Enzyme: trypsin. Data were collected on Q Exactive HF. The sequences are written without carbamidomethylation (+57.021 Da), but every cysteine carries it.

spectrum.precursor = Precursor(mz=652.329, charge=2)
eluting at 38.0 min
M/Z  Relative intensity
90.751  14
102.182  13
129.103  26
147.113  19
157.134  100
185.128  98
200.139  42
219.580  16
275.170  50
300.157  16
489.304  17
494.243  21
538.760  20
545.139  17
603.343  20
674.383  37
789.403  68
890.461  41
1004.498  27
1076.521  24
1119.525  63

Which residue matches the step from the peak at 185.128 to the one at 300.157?
The step is 115.029; aspartate (D) has residue mass 115.027 and matches it.

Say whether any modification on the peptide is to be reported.
No, none.

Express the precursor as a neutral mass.
Neutral mass = 2 × (m/z − 1.00728) = 1302.643 Da.

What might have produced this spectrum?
{"LADNTDANTIGAK": "99%"}

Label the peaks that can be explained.
129.103 -> y1-H2O; 147.113 -> y1; 157.134 -> a2; 185.128 -> b2; 200.139 -> y2-H2O; 275.170 -> y3; 300.157 -> b3; 489.304 -> y5; 494.243 -> y10-NH3^2+; 603.343 -> y6; 674.383 -> y7; 789.403 -> y8; 890.461 -> y9; 1004.498 -> y10; 1119.525 -> y11

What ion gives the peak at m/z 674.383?
m/z 674.383 represents y7, namely the last 7 residues (ANTIGAK), charge 1+.